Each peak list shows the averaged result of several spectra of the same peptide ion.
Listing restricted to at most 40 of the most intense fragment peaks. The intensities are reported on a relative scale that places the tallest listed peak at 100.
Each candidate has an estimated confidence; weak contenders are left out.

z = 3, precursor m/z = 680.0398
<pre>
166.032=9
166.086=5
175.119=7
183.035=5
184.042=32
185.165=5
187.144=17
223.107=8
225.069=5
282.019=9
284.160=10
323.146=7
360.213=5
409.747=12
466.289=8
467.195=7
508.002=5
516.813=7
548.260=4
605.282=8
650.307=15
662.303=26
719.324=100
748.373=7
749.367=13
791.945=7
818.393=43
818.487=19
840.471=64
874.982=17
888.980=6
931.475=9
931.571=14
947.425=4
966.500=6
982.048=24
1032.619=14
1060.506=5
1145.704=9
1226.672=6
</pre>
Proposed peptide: TLC(+57.02)PALRPVVIVGGGGQMGR, fairly confident, 90%
Chemical formula: C87H152N28O24S2
Intensity explained: 38%
Bond coverage: 8 of 19
Residues the ladder does not order: T1-R7, P8-V10, G16-G19
Explained peaks: 175.119 y1 +R, 548.260 y5, 605.282 y6 +G, 662.303 y7 +G, 719.324 y8 +G, 818.393 y9 +V, 931.475 y10 +I, 1226.672 y13 +PVV, 187.144 a2

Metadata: Species: Escherichia coli. Note that fragmentation was by HCD.